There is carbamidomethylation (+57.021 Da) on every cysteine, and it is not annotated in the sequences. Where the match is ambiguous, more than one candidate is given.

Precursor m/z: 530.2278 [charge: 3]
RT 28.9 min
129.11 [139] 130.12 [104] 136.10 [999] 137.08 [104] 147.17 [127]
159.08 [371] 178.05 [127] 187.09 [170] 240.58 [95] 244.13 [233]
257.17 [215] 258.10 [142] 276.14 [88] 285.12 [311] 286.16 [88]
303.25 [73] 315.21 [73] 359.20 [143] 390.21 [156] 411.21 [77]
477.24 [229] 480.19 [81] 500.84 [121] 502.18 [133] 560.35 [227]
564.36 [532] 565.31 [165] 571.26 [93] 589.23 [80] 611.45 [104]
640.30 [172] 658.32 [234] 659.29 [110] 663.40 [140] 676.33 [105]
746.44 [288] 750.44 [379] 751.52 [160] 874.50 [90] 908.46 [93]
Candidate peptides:
1) HFGCSSYSVSSNEK: secure
Calculated mass: 1587.6624 Da
Error: -0.5 ppm
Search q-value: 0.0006
Stretches of unproven order: H1-F2, G3-C4
Marked peaks: 129.11 = y1-H2O | 136.10 = Y immonium | 147.17 = y1 | 257.17 = a2 | 276.14 = y2 | 285.12 = b2 | 390.21 = y3 | 411.21 = b7-H2O++ | 477.24 = y4 | 500.84 = y9++ | 502.18 = b4 | 564.36 = y5 | 565.31 = y5 M+1 | 571.26 = b5-H2O | 589.23 = b5 | 658.32 = b6-H2O | 659.29 = b6-H2O M+1 | 663.40 = y6 | 676.33 = b6 | 750.44 = y7 | 751.52 = y7 M+1

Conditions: Protease for the digest: trypsin. Tandem mass spectra were obtained by HCD. The fragment scans are low resolution (about ±0.5 m/z).